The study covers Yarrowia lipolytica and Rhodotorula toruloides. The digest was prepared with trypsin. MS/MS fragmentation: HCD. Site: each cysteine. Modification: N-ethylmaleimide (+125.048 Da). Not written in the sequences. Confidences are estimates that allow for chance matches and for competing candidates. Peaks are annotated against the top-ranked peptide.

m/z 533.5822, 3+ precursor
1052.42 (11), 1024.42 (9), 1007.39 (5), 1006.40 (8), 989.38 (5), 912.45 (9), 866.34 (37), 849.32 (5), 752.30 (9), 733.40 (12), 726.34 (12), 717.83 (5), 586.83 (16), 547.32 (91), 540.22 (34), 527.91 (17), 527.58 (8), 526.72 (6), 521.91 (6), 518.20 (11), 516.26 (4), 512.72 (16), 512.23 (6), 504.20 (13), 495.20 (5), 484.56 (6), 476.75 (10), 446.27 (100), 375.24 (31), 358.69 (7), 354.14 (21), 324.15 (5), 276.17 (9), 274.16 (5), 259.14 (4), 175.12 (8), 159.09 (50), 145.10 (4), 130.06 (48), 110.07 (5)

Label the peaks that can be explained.
175.12 y1 +R
276.17 y2 +T
375.24 y3 +V
446.27 y4 +A
547.32 y5 +T
274.16 y5^2+
733.40 y6 +W
354.14 b3 +DTH
540.22 b4 +W
752.30 b6 +PD
866.34 b7 +N
1052.42 b8 +W
526.72 b8^2+
259.14 y2-17
358.69 y6-17^2+
849.32 b7-17
518.20 b8-17^2+
512.23 a4
527.58 precursor-18^3+
527.91 precursor-17^3+
324.15 int. HW
110.07 immonium H
159.09 immonium W

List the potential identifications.
DTHWPDNWTAVTR
Assignment confidence: 99%
Not ruled out: none in contention

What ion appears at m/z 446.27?
Assignment for m/z 446.27: y4, i.e. the last 4 residues (AVTR), charge 1+.

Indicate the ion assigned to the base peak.
m/z 446.27 is labelled y4, which refers to the last 4 residues (AVTR), charge 1+.